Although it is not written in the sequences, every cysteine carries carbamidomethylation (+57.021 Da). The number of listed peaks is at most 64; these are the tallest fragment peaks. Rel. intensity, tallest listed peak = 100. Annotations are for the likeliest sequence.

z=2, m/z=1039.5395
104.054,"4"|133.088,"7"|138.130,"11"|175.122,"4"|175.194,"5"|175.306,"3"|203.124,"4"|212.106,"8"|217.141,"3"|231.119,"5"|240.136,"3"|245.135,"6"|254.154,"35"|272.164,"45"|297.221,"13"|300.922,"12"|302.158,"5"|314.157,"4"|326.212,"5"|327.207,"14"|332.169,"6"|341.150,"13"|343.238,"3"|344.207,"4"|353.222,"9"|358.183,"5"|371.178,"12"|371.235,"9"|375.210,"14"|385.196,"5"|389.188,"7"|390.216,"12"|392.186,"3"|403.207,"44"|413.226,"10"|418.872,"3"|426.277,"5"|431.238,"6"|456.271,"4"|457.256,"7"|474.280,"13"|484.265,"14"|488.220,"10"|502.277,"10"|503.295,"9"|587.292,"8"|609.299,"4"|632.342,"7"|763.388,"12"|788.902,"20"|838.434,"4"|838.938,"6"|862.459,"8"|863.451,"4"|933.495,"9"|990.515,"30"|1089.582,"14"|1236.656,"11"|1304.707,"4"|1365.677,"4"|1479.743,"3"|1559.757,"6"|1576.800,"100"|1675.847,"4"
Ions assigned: 175.122 y1+ +R, 390.216 y3+ +SQ, 503.295 y4+ +I, 632.342 y5+ +E, 763.388 y6+ +M, 862.459 y7+ +V, 933.495 y8+ +A, 990.515 y9+ +G, 1089.582 y10+ +V, 1236.656 y11+ +F, 1479.743 y13+ +NE, 1576.800 y14+ +P, 788.902 y14++, 1675.847 y15+ +V, 838.434 y15++, 272.164 b3+ +ASI, 403.207 b4+ +M, 502.277 b5+ +V, 1559.757 y14-NH3+, 254.154 b3-H2O+, 385.196 b4-H2O+, 484.265 b5-H2O+, 375.210 a4+, 474.280 a5+, 203.124 MV-CO internal, 212.106 PN internal, 217.141 IM-CO internal, 231.119 MV internal, 245.135 IM internal, 302.158 AVM internal, 314.157 SIM-H2O internal, 327.207 VGAV internal, 332.169 SIM internal, 341.150 PNE internal, 344.207 IMV internal, 431.238 SIMV internal, 488.220 PNEF internal, 587.292 PNEFV internal, 104.054 imm(M), 838.938 y15++ iso1
Interpretation: ASIMVPNEFVGAVMEISQR
Assignment confidence: high
Chemical formula: C90H148N24O28S2 | Theoretical neutral mass: 2077.0336 Da | Matched intensity: 78% | Cleavages seen: 14 of 18 | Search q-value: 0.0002 | Organism: Carnobacterium divergens | Stretches of unproven order: A1-I3, N7-E8, S17-Q18

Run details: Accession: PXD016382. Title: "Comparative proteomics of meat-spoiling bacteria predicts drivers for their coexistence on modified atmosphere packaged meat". The sample was digested using trypsin. The fragmentation method was HCD, and the measurements were made on Q Exactive HF-X.